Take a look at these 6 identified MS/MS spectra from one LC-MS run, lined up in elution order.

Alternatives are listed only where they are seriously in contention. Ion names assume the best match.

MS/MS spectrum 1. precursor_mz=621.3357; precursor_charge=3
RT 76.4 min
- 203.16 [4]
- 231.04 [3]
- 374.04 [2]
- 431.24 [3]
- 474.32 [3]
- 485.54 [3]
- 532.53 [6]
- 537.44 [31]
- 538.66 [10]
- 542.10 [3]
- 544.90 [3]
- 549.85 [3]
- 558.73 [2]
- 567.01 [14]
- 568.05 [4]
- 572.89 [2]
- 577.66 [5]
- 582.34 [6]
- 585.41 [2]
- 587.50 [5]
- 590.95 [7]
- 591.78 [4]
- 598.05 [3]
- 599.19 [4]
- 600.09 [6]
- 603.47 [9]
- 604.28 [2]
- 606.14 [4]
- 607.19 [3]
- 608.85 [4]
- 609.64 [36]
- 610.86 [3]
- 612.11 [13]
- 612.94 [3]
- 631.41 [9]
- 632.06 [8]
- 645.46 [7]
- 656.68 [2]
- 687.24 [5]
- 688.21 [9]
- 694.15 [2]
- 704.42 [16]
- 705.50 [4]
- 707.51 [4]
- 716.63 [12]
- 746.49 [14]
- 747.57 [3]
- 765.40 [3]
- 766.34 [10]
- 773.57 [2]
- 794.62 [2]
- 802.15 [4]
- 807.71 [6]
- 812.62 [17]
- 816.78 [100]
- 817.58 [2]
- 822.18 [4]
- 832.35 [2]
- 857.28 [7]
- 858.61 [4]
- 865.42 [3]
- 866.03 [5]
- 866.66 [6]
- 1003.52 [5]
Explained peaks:
231.04 → b2
431.24 → b4
587.50 → y11^2
609.64 → b11^2
645.46 → y6
716.63 → y13^2
746.49 → y7
747.57 → y7 13C
766.34 → y14^2
773.57 → b14^2
802.15 → b15^2
816.78 → y15^2
858.61 → b16^2
866.03 → y16^2
1003.52 → b9
Candidate: MVTVEEADKITLQSGLK, probability 99%
PTMs: none; Calculated monoisotopic mass: 1860.9867 Da; Precursor mass error: -0.7 ppm; Backbone bonds with an ion: 11 of 16

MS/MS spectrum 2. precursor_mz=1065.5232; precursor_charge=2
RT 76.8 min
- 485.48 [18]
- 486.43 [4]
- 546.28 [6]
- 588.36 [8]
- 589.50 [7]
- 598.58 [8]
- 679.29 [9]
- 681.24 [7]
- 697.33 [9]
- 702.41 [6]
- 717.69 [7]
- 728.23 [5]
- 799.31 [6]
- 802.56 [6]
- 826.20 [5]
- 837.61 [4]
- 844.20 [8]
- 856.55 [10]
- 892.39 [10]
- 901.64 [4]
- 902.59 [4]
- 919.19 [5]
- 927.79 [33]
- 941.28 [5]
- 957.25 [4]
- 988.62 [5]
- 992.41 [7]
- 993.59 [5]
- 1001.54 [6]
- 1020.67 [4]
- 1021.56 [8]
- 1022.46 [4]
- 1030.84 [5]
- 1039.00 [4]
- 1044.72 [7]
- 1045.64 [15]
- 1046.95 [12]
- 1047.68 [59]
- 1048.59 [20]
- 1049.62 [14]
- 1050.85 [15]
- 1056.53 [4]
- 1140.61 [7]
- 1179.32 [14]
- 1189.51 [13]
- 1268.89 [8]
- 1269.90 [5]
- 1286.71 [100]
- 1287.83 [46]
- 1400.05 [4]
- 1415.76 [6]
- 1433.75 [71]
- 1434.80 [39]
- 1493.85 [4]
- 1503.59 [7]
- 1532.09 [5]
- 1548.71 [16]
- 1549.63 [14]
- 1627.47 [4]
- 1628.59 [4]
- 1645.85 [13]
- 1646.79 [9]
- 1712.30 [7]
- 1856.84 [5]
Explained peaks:
485.48 → y4
486.43 → y4 13C
598.58 → y5
679.29 → b6-H2O
697.33 → b6
717.69 → y14^2
826.20 → b7-H2O
844.20 → b7
856.55 → y16^2
892.39 → y17^2
901.64 → y8
927.79 → y18^2
941.28 → b8
988.62 → y9
1045.64 → y10
1056.53 → p-H2O^2
1189.51 → y12
1286.71 → y13
1287.83 → y13 13C
1415.76 → y14-H2O
1433.75 → y14
1434.80 → y14 13C
1548.71 → y15
1549.63 → y15 13C
1645.85 → b16
1646.79 → b16 13C
Candidate: FEAAYDFPGSGSSSELPLKK, probability 99%
PTMs: none; Calculated monoisotopic mass: 2129.0317 Da; Precursor mass error: +0.1 ppm; Backbone bonds with an ion: 12 of 19

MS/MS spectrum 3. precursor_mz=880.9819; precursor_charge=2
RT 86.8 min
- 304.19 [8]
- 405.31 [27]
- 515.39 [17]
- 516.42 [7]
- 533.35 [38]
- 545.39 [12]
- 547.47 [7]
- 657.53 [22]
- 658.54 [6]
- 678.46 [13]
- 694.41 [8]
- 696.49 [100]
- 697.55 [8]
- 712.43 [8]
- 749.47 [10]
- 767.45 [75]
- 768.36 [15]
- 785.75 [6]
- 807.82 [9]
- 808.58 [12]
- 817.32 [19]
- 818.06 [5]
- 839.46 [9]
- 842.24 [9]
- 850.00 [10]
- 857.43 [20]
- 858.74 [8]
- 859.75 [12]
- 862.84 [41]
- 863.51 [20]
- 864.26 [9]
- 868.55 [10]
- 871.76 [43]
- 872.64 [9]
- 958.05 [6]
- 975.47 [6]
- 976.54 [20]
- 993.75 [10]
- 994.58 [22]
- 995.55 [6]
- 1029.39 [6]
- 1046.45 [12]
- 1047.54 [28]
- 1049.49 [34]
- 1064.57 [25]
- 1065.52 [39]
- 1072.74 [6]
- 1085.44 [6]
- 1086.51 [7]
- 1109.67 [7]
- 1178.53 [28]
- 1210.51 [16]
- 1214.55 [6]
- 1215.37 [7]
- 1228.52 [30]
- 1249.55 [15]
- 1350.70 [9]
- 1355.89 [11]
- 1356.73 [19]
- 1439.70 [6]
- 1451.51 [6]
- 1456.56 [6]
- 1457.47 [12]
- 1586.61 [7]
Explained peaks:
304.19 → y2
405.31 → y3
871.76 → p-H2O^2
1047.54 → y9-NH3
1064.57 → y9
1356.73 → b12
1439.70 → b13-H2O
Candidate: EITKPKNFVEGITER, probability 90%
PTMs: none; Calculated monoisotopic mass: 1759.9468 Da; Precursor mass error: +1.4 ppm; Backbone bonds with an ion: 3 of 14

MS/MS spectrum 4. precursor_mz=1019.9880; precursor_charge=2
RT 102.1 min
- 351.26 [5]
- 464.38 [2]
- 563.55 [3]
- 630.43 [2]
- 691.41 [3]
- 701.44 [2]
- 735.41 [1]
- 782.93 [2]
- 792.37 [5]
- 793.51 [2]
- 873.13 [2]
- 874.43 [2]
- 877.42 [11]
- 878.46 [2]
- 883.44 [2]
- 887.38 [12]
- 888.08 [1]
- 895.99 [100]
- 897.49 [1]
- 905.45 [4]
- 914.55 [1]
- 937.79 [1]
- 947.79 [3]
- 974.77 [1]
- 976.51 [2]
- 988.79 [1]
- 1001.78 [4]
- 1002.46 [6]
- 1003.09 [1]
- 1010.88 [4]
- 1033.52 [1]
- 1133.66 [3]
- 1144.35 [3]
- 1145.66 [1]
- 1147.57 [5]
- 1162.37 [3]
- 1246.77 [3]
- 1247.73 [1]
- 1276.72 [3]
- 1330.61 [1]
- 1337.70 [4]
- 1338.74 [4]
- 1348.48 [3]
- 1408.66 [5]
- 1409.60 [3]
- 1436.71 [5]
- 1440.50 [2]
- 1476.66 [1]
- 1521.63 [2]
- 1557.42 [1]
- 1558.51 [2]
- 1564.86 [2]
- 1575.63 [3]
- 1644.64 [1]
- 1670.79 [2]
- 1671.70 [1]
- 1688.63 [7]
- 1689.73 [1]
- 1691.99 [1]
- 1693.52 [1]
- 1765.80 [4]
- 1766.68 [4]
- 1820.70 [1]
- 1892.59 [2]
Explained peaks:
351.26 → y3
464.38 → y4
563.55 → y5
691.41 → y6
877.42 → y7
878.46 → y7 13C
887.38 → y15-H2O^2 or y15-NH3^2
895.99 → y15^2
1010.88 → p-H2O^2
1144.35 → b10-H2O
1147.57 → y10
1162.37 → b10
1276.72 → y11
1348.48 → b11
1436.71 → y12
1564.86 → y13
1575.63 → b13
1670.79 → b14-H2O
1688.63 → b14
1689.73 → b14 13C
1892.59 → b16
Candidate: FTPEQC[Carbamidomethyl]ENGVWQVIGFK, probability 99%
PTMs: carbamidomethylation on C6; Calculated monoisotopic mass: 2037.9618 Da; Precursor mass error: -0.2 ppm; Backbone bonds with an ion: 11 of 16

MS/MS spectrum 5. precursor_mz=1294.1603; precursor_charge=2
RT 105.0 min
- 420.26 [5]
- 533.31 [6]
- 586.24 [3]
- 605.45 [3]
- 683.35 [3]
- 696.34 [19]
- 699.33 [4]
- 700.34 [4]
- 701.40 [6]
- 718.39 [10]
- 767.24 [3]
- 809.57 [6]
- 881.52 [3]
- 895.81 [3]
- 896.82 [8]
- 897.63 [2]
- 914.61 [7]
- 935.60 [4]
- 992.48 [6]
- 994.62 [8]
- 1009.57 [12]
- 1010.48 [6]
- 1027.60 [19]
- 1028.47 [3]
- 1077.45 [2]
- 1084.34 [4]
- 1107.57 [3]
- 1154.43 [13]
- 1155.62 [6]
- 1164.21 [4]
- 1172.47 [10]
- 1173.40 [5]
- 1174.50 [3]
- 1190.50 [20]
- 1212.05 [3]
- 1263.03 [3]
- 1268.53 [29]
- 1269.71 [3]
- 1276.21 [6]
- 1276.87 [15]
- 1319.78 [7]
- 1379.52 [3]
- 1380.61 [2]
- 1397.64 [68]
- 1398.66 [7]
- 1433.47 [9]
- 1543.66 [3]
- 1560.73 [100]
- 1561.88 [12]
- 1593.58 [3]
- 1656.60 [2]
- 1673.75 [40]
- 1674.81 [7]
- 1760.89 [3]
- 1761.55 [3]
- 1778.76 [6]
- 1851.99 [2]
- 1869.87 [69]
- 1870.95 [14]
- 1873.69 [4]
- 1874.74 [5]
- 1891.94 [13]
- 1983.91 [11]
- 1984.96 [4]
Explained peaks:
420.26 → y4
533.31 → y5
586.24 → b5-H2O
696.34 → y6
699.33 → y12^2
701.40 → b6-NH3
718.39 → b6
809.57 → y7
914.61 → b8
935.60 → y16^2
992.48 → y17^2
994.62 → y9
1009.57 → b9-H2O
1027.60 → b9
1028.47 → b9 13C
1107.57 → y19^2
1154.43 → y10
1155.62 → y10 13C
1164.21 → y20^2
1172.47 → b10-H2O
1173.40 → b10-H2O 13C
1190.50 → b10
1268.53 → y11
1269.71 → y11 13C
1319.78 → b11
1379.52 → y12-H2O
1397.64 → y12
1398.66 → y12 13C
1433.47 → b12
1543.66 → y13-NH3
1560.73 → y13
1561.88 → y13 13C
1593.58 → b13
1673.75 → y14
1674.81 → y14 13C
1760.89 → b15-H2O
1778.76 → b15
1851.99 → y16-H2O
1869.87 → y16
1870.95 → y16 13C
1874.74 → b16-NH3
1891.94 → b16
1983.91 → y17
1984.96 → y17 13C
Candidate: IFLETNPVLYENC[Carbamidomethyl]NALYLSSVK, probability 99%
PTMs: carbamidomethylation on C13; Calculated monoisotopic mass: 2586.3040 Da; Precursor mass error: +0.8 ppm; Backbone bonds with an ion: 14 of 21

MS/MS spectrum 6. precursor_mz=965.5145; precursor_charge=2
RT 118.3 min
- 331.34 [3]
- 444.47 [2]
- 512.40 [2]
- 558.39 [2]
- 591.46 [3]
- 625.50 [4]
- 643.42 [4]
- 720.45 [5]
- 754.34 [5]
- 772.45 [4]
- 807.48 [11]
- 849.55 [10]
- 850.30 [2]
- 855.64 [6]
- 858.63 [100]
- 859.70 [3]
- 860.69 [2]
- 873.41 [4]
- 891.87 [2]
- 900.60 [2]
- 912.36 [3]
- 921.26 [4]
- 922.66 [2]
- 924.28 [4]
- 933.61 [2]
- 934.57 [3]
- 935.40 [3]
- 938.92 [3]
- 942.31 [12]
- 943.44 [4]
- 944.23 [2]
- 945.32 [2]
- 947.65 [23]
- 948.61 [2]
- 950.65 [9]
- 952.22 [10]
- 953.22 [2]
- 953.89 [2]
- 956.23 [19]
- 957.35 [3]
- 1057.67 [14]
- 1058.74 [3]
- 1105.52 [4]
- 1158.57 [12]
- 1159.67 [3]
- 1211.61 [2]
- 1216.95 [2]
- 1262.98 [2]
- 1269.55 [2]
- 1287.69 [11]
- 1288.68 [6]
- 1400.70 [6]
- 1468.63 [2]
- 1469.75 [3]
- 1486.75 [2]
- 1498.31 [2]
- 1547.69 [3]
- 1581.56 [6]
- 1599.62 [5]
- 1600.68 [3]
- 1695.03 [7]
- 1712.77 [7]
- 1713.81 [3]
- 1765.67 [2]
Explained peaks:
331.34 → y3
444.47 → y4
512.40 → b5-H2O
591.46 → y5
625.50 → b6-H2O
643.42 → b6
720.45 → y6
754.34 → b7-H2O
772.45 → b7
807.48 → y7
849.55 → y15-H2O^2
855.64 → b8-H2O
858.63 → y15^2
873.41 → b8
942.31 → b9-H2O
943.44 → b9-H2O 13C
956.23 → p-H2O^2
1057.67 → y9
1058.74 → y9 13C
1105.52 → b10-H2O
1158.57 → y10
1159.67 → y10 13C
1287.69 → y11
1288.68 → y11 13C
1400.70 → y12
1468.63 → b13-H2O
1486.75 → b13
1547.69 → y13
1599.62 → b14
1600.68 → b14 13C
1695.03 → b15-H2O
1712.77 → b15
1713.81 → b15 13C
Candidate: TLPAFLETSYSEFLIAK, probability 99%
PTMs: none; Calculated monoisotopic mass: 1929.0135 Da; Precursor mass error: +0.5 ppm; Backbone bonds with an ion: 12 of 16

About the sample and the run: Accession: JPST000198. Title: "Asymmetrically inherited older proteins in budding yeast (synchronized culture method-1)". The material is from Saccharomyces cerevisiae. Experimental condition: material: daughter cells; treatment: alpha-factor synchronization; time: one cell cycle after G1 release; fraction: fraction 5. The proteins had been digested by trypsin. Which instrument? LTQ Orbitrap. Low-resolution MS/MS; allow 0.5 m/z on fragment masses.